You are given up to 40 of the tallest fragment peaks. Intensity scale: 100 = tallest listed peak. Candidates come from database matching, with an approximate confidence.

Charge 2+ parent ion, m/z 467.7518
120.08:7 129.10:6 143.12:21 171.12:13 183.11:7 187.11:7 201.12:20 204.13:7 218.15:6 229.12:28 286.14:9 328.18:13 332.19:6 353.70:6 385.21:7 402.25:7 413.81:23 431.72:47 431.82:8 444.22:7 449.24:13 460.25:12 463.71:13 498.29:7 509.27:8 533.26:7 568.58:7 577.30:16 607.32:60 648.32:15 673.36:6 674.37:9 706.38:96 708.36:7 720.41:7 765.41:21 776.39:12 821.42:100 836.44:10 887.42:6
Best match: IDVFQNAK (almost certain)
Mods: none
Theoretical neutral mass: 933.4920 Da
Error: -3.1 ppm
Matched intensity: 52%
Cleavages seen: 6 of 7
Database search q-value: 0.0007
Taxon: Actinidia chinensis
Observed mass: 933.489 Da
Stretches of unproven order: A7-K8
What each peak is:
- immonium F, 120.08
- y1-H2O, 129.10
- a2, 201.12
- y2, 218.15
- b2, 229.12
- b3, 328.18
- y3, 332.19
- y6++, 353.70
- y4, 460.25
- y5, 607.32
- y6, 706.38
- y7, 821.42

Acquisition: The sample comes from Actinidia chinensis. Sample conditions: material: extracellular vesicles from pollen; treatment: germinated pollen; medium: germination medium (10% sucrose, boric acid, calcium nitrate). The protein sample was treated with trypsin for digestion. MS used: TripleTOF 6600.